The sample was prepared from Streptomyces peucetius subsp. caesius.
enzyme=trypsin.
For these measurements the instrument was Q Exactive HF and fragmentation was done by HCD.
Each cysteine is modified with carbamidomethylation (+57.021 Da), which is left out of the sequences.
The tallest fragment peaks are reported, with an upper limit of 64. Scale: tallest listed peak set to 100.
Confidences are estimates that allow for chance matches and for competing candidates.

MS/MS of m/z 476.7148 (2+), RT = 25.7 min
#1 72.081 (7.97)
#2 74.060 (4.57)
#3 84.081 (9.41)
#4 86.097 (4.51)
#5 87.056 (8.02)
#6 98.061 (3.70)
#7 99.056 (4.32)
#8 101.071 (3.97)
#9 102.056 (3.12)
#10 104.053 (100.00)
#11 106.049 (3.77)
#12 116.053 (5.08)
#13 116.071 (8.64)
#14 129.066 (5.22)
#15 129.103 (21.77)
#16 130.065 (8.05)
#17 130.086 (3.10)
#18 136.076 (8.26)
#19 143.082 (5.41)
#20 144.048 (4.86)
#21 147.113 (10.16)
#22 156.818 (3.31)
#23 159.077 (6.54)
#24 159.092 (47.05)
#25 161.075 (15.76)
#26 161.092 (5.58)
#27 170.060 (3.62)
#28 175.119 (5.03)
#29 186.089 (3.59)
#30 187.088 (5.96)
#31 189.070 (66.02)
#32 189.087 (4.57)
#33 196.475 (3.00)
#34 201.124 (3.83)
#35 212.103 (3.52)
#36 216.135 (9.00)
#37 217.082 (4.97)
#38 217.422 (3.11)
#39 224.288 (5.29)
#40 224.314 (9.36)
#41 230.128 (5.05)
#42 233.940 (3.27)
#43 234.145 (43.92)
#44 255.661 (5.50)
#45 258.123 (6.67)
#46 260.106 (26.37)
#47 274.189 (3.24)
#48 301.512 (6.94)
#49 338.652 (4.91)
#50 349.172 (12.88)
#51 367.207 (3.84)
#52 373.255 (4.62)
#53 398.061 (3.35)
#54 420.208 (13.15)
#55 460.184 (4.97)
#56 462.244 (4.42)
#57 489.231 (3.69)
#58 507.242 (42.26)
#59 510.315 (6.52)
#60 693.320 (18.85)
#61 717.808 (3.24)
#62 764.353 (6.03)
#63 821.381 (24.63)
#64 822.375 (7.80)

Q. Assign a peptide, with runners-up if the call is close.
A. MGAWSADSK, probability 0.99

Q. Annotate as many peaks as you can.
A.
ion	m/z
y1	147.113
y2	234.145
y3	349.172
y4	420.208
y5	507.242
y6	693.320
y7	764.353
y8	821.381
b2	189.070
b3	260.106
y1-H2O	129.103
y1-NH3	130.086
y2-H2O	216.135
y5-H2O	489.231
y6-NH3++	338.652
a2	161.075
internal-GA-CO	101.071
internal-GA	129.066
internal-SA	159.077
internal-AW-CO	230.128
internal-AW	258.123
internal-WSAD	460.184
immonium K-NH3	84.081
immonium M	104.053
immonium W	159.092

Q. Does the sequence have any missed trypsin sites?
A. No missed sites.

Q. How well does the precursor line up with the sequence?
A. From the calculated m/z, 476.7133, an error of +3.2 ppm follows.

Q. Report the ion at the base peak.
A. Peak m/z 104.053 -> immonium M: the immonium ion of methionine.